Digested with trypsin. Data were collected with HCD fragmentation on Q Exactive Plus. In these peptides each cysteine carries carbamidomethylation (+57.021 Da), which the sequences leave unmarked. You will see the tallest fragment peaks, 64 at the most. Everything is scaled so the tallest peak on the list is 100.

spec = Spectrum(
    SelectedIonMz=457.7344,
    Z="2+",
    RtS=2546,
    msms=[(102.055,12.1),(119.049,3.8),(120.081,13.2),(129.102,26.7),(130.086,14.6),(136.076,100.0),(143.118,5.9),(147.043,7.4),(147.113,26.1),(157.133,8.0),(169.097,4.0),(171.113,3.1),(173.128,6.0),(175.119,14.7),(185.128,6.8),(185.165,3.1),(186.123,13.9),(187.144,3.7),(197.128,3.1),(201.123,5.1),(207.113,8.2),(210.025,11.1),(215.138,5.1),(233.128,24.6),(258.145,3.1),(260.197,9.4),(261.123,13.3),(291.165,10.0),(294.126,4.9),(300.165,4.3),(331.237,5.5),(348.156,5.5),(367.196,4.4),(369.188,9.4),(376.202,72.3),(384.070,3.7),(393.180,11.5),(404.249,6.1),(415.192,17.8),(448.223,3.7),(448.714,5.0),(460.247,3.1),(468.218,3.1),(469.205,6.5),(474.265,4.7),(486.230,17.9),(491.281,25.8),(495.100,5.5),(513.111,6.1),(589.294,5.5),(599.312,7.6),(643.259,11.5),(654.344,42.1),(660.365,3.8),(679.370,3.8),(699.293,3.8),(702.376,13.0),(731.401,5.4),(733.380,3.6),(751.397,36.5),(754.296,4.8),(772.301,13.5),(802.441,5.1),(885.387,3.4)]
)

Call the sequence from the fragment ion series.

The neutral mass calculated from the precursor m/z 457.7344 and charge 2+ is 913.454 Da.

y-ion ladder, read starting at the C-terminus, from H2O plus a proton (19.018):
y1 147.113: +128.095 = K
y3 291.165: +144.052 = maybe G + S; order not shown
y4 404.249: +113.084 = L/I
y5 491.281: +87.032 = S
y6 654.344: +163.063 = Y
y7 751.397: +97.053 = P
The whole peptide (MH+) lies 163.06 above the last y ion, matching Y

Putting the steps together: YPYSL[144.052]K. This is not a full sequence. Any L could be I.

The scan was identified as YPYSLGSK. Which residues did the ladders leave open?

144.052: GS, 144.053 by calculation
Peptide mass: 913.455 Da (calculated).

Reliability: 0.99
Fragment annotation:
129.102 y1-H2O
130.086 y1-NH3
136.076 immonium Y
143.118 internal LG-CO
147.113 y1
171.113 internal LG
173.128 internal SL-CO
201.123 internal SL
233.128 a2
258.145 internal SLG
261.123 b2
291.165 y3
348.156 internal PYS
367.196 y7-H2O^2
376.202 y7^2
404.249 y4
491.281 y5
654.344 y6
733.380 y7-H2O
751.397 y7
Likely also present: IAASLVADR/2 at m/z 458.26, with y1 175.119, b2 185.128, y4 460.247, y6 660.365, y7 731.401, y8 802.441